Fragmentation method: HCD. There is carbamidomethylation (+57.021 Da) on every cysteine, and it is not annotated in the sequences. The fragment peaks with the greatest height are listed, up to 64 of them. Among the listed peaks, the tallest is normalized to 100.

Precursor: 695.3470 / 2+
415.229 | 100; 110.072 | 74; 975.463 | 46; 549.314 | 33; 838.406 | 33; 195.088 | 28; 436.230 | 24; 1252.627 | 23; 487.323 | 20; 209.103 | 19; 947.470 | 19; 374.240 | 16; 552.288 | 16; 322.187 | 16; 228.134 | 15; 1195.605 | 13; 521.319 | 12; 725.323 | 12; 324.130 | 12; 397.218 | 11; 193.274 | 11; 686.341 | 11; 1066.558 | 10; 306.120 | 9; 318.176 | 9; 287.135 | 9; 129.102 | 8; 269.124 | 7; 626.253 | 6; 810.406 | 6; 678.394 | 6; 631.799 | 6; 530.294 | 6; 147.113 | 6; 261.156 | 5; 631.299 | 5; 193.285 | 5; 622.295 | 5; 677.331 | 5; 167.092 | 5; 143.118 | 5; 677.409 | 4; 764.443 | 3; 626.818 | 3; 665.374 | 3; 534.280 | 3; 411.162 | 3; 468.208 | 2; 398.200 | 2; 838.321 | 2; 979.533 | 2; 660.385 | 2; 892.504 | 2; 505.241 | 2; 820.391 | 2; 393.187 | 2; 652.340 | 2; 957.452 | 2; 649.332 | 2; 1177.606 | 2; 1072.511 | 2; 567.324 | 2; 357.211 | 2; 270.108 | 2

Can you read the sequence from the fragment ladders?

For precursor m/z 695.3470 and charge 2+: neutral mass 1388.679 Da.

y ladder from the C-terminus, baseline water + proton = 19.018:
y1 147.113: +128.095 = K
y2 261.156: +114.043 = N
y3 318.176: +57.020 = G
y4 415.229: +97.053 = P
y5 552.288: +137.059 = H
y6 665.374: +113.086 = L/I
y7 764.443: +99.069 = V
y8 892.504: +128.061 = Q
y9 979.533: +87.029 = S
y10 1066.558: +87.025 = S
y11 1195.605: +129.047 = E
y12 1252.627: +57.022 = G
MH+ minus the last y ion: 137.06 = H

For the b series, read from the N-terminus and start from a proton (1.007):
b2 195.088: +194.081 = perhaps G + H (order unknown)
b3 324.130: +129.042 = E
b4 411.162: +87.032 = S
b6 626.253: +215.091 = perhaps N + T, or Q + S (order unknown)
b7 725.323: +99.070 = V
b8 838.406: +113.083 = L/I
b9 975.463: +137.057 = H
b10 1072.511: +97.048 = P
Last b ion to MH+ minus water: 299.17 = perhaps L/I + W (order unknown)

For the matched peptide, HGESSQVLHPGNK, the calculated mass is 1388.680 Da. Telling L from I takes more than these masses.

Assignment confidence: 0.99
Annotation: 147.113 y(1) | 261.156 y(2) | 318.176 y(3) | 415.229 y(4) | 552.288 y(5) | 665.374 y(6) | 764.443 y(7) | 892.504 y(8) | 979.533 y(9) | 1066.558 y(10) | 1195.605 y(11) | 1252.627 y(12) | 626.818 y(12)^2+ | 195.088 b(2) | 324.130 b(3) | 411.162 b(4) | 626.253 b(6) | 725.323 b(7) | 838.406 b(8) | 975.463 b(9) | 1072.511 b(10) | 622.295 b(12)^2+ | 129.102 y(1)-H2O | 397.218 y(4)-H2O | 398.200 y(4)-NH3 | 1177.606 y(11)-H2O | 306.120 b(3)-H2O | 820.391 b(8)-H2O | 957.452 b(9)-H2O | 167.092 a(2) | 810.406 a(8) | 947.470 a(9) | 686.341 prec-H2O^2+ | 228.134 internal QV | 269.124 internal PGN | 110.072 imm H